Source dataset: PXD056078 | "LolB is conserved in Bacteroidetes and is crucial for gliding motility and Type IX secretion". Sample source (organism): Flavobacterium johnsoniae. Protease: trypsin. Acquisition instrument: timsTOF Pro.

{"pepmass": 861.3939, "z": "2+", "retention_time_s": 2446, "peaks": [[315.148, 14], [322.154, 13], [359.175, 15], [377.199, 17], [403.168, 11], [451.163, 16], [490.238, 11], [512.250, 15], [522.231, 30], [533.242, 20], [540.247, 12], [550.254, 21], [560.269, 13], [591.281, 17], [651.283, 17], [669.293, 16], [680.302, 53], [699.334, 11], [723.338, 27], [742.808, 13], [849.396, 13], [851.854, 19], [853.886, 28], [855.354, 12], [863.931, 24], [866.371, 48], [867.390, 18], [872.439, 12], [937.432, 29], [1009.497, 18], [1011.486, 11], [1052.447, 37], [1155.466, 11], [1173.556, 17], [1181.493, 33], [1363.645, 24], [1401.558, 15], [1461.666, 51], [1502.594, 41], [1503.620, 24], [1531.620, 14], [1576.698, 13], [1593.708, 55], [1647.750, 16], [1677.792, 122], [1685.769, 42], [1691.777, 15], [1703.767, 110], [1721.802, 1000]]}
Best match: FGMDVYSMTNSVAATK, probability 60% or none of these, probability 40%
What each peak is: y10 = 1009.497 | b4 = 451.163
Apparently also in the isolation window: AFTGYEDAWEDNFR [z=2] - b5 = 540.247 | y5 = 680.302 | b8 = 855.354 | y8 = 1052.447 | y9 = 1181.493